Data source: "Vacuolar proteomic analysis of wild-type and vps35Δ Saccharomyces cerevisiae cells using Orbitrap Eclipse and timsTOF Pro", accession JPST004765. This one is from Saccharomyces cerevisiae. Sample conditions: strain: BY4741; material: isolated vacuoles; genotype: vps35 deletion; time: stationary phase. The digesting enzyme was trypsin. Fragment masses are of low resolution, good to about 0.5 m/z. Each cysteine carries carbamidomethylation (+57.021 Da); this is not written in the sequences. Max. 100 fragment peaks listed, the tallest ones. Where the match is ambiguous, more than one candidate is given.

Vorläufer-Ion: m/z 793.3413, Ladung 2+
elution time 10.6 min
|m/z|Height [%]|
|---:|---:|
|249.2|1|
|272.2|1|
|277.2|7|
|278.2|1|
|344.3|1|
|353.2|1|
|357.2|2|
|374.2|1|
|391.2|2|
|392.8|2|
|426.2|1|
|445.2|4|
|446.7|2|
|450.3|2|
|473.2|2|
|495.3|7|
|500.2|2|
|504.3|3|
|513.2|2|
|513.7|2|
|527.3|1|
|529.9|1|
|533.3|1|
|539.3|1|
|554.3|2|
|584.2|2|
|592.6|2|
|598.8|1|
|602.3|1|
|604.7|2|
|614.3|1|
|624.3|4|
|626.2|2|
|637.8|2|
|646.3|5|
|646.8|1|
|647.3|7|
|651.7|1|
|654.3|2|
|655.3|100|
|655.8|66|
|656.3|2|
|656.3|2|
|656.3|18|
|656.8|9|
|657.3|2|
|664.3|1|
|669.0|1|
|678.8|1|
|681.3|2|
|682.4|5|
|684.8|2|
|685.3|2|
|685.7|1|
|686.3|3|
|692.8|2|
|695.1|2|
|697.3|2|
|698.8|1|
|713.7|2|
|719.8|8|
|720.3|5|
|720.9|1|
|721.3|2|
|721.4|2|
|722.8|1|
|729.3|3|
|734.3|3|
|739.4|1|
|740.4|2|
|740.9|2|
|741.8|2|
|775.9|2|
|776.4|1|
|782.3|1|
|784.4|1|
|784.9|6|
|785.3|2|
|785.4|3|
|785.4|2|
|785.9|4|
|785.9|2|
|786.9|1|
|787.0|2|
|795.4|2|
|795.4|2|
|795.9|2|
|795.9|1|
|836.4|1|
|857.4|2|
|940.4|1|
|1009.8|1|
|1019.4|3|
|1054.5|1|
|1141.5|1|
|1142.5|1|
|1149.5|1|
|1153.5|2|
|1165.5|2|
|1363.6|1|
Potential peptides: {"FEPASNNSDEFGSGK": "99%"}
Modified residues: none
Elemental formula: C67H96N18O27
Bonds covered: 6 of 14
From protein: Uncharacterized protein YOR389W (YOR389W, Q08912)
Position in protein: 459-473
Order not shown by the fragments: P3-A4, S5-N6, N7-D9, F11-K15
Labelled peaks: 277.2 = b2; 445.2 = b4; 495.3 = y5; 504.3 = a5; 624.3 = y6; 646.3 = b6; 655.3 = y13²⁺; 719.8 = y14²⁺